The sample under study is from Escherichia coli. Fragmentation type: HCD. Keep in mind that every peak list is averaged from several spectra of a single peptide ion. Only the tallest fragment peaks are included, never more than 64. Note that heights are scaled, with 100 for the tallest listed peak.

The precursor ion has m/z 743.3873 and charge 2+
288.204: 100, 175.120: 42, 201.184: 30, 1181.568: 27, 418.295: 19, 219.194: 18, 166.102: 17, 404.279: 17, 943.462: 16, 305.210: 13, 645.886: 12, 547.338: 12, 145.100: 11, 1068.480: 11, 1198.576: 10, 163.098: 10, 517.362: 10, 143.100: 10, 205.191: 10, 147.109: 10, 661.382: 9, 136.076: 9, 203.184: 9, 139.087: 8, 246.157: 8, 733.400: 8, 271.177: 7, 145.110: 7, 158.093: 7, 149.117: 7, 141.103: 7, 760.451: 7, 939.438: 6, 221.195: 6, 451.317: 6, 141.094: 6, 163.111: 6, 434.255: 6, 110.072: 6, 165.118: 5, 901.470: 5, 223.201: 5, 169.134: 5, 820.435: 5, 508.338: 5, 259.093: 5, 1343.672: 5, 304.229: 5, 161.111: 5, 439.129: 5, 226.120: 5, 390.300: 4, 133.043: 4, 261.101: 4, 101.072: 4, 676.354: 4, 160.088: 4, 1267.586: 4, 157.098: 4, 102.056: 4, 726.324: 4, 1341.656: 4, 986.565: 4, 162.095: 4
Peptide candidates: {"[iTRAQ8plex]-LENVC[Carbamidomethyl]YDIR": 0.99}
Molecular formula: C57[13C]7H104N17[15N]O20S; Calculated monoisotopic mass: 1484.7600 Da; Taxon: Escherichia coli; Residues whose order the peaks leave open: C5-D7
Peak annotations:
y2	288.204
y1	175.120
b1	418.295
whole tag	305.210
b2	547.338
y8	1068.480
b7	1198.576
b3	661.382
imm Y	136.076
y2-NH3	271.177
y1-NH3	158.093
b4	760.451
y7	939.438
internal C[Carbamidomethyl]YD	439.129
a1	390.300
imm C(cam)	133.043
imm E	102.056
y5	726.324